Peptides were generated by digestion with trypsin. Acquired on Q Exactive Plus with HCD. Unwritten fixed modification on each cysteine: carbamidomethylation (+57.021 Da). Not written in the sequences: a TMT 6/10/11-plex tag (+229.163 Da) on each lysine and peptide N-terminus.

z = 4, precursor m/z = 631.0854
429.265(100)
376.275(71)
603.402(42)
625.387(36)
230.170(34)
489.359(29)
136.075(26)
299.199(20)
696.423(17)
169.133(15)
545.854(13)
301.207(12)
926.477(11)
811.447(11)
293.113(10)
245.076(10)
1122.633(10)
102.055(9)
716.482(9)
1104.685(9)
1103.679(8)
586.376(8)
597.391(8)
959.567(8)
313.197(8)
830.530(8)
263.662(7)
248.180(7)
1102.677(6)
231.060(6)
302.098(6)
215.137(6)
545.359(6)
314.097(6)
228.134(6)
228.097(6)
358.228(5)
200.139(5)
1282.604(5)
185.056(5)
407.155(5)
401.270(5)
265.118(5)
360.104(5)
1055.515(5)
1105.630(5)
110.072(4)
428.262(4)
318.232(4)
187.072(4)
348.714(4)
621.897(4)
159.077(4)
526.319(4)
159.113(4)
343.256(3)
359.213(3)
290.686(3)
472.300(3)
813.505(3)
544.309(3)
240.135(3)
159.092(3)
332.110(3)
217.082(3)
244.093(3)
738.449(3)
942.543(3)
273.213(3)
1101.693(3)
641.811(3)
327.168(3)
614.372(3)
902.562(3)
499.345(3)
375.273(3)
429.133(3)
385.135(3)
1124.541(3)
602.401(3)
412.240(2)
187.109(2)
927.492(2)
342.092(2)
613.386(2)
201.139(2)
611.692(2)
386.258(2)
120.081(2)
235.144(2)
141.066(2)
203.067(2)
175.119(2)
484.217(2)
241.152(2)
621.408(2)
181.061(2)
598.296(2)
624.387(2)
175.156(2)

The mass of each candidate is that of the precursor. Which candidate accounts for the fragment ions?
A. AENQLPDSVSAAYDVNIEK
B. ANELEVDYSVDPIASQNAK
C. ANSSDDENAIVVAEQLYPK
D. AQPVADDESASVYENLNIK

D, sequence AQPVADDESASVYENLNIK.

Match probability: 99%
Peak labels: 102.055 imm(E), 136.075 imm(Y), 141.066 int. SA-H2O, 159.077 int. SA, 159.113 int. SV-CO, 187.072 int. AD, 187.109 int. SV, 200.139 int. NL-CO, 203.067 int. DD-CO, 217.082 int. ES, 228.134 int. NL, 230.170 cleaved tag, 231.060 int. DD, 244.093 int. EN, 245.076 int. DE, 265.118 int. YE-CO, 273.213 a1, 293.113 int. YE, 301.207 b1, 302.098 int. ADD, 314.097 int. DES-H2O, 332.110 int. DES, 342.092 int. DDE-H2O, 360.104 int. DDE, 376.275 y1, 401.270 a2, 407.155 int. YEN, 412.240 b2-NH3, 429.265 b2, 489.359 y2, 526.319 b3, 586.376 y3-NH3, 597.391 a4, 603.402 y3, 625.387 b4, 696.423 b5, 716.482 y4, 811.447 b6, 813.505 y5-NH3, 830.530 y5, 926.477 b7, 942.543 y6-NH3, 959.567 y6, 1055.515 b8, 1122.633 y7, 1124.541 b9-H2O, 1282.604 b11-H2O